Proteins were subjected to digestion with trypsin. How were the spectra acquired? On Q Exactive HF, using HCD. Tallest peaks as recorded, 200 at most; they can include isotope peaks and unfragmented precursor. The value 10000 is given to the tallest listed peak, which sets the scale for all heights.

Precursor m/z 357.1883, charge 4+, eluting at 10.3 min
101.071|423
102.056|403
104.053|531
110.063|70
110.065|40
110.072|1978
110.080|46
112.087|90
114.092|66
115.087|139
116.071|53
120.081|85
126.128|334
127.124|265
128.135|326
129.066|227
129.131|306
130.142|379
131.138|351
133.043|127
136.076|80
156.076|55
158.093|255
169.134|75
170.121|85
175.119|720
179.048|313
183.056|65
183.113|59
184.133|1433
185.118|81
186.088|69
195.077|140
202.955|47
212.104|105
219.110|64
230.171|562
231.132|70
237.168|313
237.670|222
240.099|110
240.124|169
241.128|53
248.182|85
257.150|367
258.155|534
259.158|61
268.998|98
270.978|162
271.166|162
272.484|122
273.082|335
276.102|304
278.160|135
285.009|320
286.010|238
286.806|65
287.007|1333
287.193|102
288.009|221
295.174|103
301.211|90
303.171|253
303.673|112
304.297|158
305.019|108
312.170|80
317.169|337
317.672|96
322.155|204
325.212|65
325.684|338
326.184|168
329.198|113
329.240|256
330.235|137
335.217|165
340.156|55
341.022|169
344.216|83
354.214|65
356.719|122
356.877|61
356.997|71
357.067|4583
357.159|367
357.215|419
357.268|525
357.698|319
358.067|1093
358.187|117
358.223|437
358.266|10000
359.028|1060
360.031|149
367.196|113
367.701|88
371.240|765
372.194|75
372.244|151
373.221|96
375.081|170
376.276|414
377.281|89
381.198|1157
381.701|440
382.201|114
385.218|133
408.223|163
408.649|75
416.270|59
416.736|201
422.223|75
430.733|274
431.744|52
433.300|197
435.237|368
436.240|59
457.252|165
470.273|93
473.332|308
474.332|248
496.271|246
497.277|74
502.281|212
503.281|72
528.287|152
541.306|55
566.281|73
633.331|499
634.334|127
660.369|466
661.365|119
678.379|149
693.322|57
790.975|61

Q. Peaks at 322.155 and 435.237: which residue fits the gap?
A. The peaks are 113.082 apart, matching leucine or isoleucine (L/I) with residue mass 113.084.

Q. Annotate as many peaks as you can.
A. 101.071 -> imm(Q); 102.056 -> imm(E); 104.053 -> imm(M); 110.072 -> imm(H); 112.087 -> imm(R-NH3); 126.128 -> reporter; 127.124 -> reporter; 128.135 -> reporter; 129.131 -> reporter; 130.142 -> reporter; 131.138 -> reporter; 158.093 -> y(1)-NH3; 175.119 -> y(1); 230.171 -> tag ion; 258.155 -> y(2)-CH4SO; 259.158 -> y(2)-CH4SO 13C; 317.169 -> b(3)(2+); 317.672 -> b(3)(2+) 13C; 322.155 -> y(2); 371.240 -> y(3)-CH4SO; 372.194 -> b(4)-H2O(2+); 372.244 -> y(3)-CH4SO 13C; 381.198 -> b(4)(2+); 381.701 -> b(4)(2+) 13C; 382.201 -> b(4)(2+) 13C2; 422.223 -> b(5)-NH3(2+); 430.733 -> b(5)(2+); 435.237 -> y(3); 436.240 -> y(3) 13C; 496.271 -> b(2); 497.277 -> b(2) 13C; 502.281 -> y(4)-CH4SO; 503.281 -> y(4)-CH4SO 13C; 566.281 -> y(4); 633.331 -> b(3); 634.334 -> b(3) 13C

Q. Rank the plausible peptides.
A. {"[TMT6plex]-HEHQVMLM[Oxidation]R": "high, 98%"}